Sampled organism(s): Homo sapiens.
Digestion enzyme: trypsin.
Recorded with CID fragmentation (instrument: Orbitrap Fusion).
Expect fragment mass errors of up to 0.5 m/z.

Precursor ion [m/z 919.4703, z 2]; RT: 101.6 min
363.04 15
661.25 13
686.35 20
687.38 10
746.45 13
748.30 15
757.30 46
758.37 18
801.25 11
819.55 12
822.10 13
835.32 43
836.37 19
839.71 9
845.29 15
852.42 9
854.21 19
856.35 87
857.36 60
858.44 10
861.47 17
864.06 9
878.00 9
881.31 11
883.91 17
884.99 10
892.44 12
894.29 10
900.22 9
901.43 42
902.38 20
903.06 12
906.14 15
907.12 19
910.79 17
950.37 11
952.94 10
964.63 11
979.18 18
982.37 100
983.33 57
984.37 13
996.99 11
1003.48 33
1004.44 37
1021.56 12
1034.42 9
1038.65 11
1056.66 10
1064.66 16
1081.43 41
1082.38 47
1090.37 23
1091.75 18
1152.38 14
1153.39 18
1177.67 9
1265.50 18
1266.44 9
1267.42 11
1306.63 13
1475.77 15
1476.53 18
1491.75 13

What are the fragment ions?
m/z 661.25: y6
m/z 748.30: y7
m/z 835.32: y8
m/z 982.37: y9
m/z 1081.43: y10
m/z 1152.38: y11
m/z 1265.50: y12
m/z 1475.77: y14
m/z 363.04: b3
m/z 686.35: b6
m/z 757.30: b7
m/z 856.35: b8
m/z 1003.48: b9
m/z 1090.37: b10
m/z 1177.67: b11
m/z 687.38: b6 13C
m/z 758.37: b7 13C
m/z 836.37: y8 13C
m/z 857.36: b8 13C
m/z 983.33: y9 13C
m/z 1266.44: y12 13C

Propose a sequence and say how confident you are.
- QYAPLLAVFSSQGQSEL: 98%

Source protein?
eIF5-mimic protein 1 (BZW2, Q9Y6E2), residues 324 to 340.

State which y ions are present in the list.
y6, y7, y8, y9, y10, y11, y12 and y14.

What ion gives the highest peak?
For m/z 982.37, the assignment is y9: the last 9 residues (FSSQGQSEL), charge 1+.